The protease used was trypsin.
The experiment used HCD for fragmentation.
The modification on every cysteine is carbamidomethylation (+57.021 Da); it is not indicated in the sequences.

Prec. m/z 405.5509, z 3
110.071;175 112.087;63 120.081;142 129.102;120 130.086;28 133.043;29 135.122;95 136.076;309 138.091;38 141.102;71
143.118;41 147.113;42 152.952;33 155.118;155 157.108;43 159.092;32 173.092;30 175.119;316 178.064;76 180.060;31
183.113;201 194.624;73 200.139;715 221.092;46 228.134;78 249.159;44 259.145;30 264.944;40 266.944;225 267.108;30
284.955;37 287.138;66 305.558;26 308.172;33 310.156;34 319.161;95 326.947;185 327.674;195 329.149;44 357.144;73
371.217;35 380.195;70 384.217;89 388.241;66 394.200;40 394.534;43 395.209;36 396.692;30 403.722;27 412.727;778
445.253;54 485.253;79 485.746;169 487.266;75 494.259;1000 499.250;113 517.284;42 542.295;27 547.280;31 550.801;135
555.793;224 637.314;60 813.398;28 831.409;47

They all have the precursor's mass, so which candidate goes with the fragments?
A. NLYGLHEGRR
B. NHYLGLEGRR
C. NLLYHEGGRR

A

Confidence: 99%
Peaks accounted for: imm H 110.071; imm R-NH3 112.087; imm Y 136.076; y1-H2O 157.108; y1 175.119; y3++ 194.624; a2 200.139; int. YG 221.092; b2 228.134; y4++ 259.145; int. HE 267.108; int. GLH 308.172; y5-NH3++ 319.161; y5++ 327.674; y3-NH3 371.217; int. LHE 380.195; y6++ 384.217; y3 388.241; y7-H2O++ 403.722; y7++ 412.727; y8-H2O++ 485.253; y8-NH3++ 485.746; y8++ 494.259; y4 517.284; y9++ 550.801; y5-NH3 637.314